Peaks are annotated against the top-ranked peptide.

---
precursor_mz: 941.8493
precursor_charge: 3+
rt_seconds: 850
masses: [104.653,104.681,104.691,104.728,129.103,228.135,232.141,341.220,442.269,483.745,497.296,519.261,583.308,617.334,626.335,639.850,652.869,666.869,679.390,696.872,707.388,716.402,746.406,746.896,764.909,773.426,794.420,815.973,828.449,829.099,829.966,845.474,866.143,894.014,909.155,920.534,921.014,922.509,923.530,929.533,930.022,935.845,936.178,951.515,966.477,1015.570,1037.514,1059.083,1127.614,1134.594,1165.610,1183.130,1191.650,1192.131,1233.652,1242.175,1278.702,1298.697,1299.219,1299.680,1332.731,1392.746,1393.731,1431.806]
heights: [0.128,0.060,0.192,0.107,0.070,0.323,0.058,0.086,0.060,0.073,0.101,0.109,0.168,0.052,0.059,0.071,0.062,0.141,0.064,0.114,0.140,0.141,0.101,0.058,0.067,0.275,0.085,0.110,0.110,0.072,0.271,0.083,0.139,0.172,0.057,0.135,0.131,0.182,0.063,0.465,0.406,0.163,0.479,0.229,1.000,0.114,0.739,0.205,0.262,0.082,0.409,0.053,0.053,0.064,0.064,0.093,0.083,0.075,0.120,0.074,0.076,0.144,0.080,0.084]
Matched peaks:
ion	m/z
b2	228.135
y2	232.141
b3	341.220
b4	442.269
y8++	483.745
y4	497.296
y9++	519.261
y10++	583.308
b11++	617.334
y5	626.335
y11++	639.850
b12++	666.869
a6	679.390
y12++	696.872
b6	707.388
b13++	716.402
y13++	746.406
b14-NH3++	764.909
b14++	773.426
b7	794.420
y22+++	828.449
b15++	829.966
y15++	845.474
y23+++	866.143
b16++	894.014
b17-H2O++	920.534
b17-NH3++	921.014
b8	922.509
b17++	929.533
prec-H2O+++	935.845
prec-NH3+++	936.178
y17++	951.515
y8	966.477
y18++	1015.570
y9	1037.514
y19++	1059.083
y20++	1127.614
b10	1134.594
y10	1165.610
y21-NH3++	1183.130
y21++	1191.650
b11	1233.652
y22++	1242.175
y11	1278.702
y23++	1298.697
b12	1332.731
y12	1392.746
b13	1431.806
Rank 1: VQLTQHSKPDVVVNIKAPNEEHKGR (prob. 99%)
Error: +3.9 ppm | Matched intensity: 83% | Bonds covered: 18 of 24 | Observed mass: 2822.526 Da

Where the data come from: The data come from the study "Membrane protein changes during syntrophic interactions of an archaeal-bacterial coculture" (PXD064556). The study's record names Nitratidesulfovibrio vulgaris str. Hildenborough and Methanococcus maripaludis S2. Stationary-phase cells pelleted, washed, sonicated in Tris; 100 µg protein reduced, alkylated and trypsin-digested by protein aggregation capture; peptides analysed by EASY nanoLC1000 with Orbitrap Exploris 480 MS/MS, label-free. Sample details: treatment: monoculture; material: whole cells; medium: CCMA medium, anaerobic, 37 °C; time: stationary phase. Cleaved with trypsin. The peptide ions were fragmented by HCD; the mass spectrometer was Orbitrap Exploris 480.